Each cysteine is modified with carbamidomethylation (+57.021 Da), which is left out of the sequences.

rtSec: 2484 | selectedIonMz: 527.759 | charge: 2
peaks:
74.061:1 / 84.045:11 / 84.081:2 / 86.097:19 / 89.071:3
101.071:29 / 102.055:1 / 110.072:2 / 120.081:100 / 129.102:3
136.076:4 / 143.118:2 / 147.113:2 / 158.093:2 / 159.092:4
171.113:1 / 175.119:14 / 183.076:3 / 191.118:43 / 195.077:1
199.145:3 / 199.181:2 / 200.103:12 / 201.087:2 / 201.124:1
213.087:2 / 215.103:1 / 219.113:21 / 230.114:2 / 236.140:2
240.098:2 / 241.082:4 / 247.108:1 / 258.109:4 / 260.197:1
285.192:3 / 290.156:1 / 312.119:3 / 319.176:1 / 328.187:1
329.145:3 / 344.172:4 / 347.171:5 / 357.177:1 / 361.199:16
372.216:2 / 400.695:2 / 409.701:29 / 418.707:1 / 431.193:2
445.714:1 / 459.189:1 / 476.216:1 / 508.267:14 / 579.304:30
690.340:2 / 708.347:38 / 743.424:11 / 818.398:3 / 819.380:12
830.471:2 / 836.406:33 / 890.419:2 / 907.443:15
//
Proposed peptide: FAQEAFWR 0.99
Modifications: none | Molecular formula: C51H67N13O12 | Theoretical neutral mass: 1053.5032 Da | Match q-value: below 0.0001 | Protein: 5-methyltetrahydropteroyltriglutamate--homocysteine methyltransferase (metE, Q0K0V6) | Location: 20-27 | Taxon: Cupriavidus necator | Order taken from the database: none
Peak identities:
mz,ion
120.081,imm(F)
191.118,a2+
708.347,y5+
836.406,y6+
579.304,y4+
409.701,y6-H2O++
101.071,imm(Q)
219.113,b2+
361.199,y2+
907.443,y7+
175.119,y1+
508.267,y3+
200.103,int AQ
819.380,y6-NH3+
84.045,imm(E-H2O)
347.171,b3+
344.172,y2-NH3+
258.109,int QE
159.092,imm(W)
329.145,int AQE
183.076,int EA-H2O
818.398,y6-H2O+
690.340,y5-H2O+
240.098,int QE-H2O
230.114,int QE-CO
890.419,y7-NH3+
158.093,y1-NH3+
201.087,int EA
290.156,y4++
459.189,b4-NH3+
418.707,y6++
102.055,imm(E)
319.176,a3+
445.714,y7-NH3++
476.216,b4+

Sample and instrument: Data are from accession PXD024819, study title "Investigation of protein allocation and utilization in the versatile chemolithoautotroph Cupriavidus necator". Sample origin: Cupriavidus necator H16. Sample details: strain: H16 (DSM 428); genome: GCA_000009285.2; material: whole cells; setting: chemostat steady state; medium: minimal medium, ammonium limitation (fructose carbon source); dilution rate: 0.25 per hour. Protein cleavage by trypsin. Instrument: Q Exactive HF, HCD.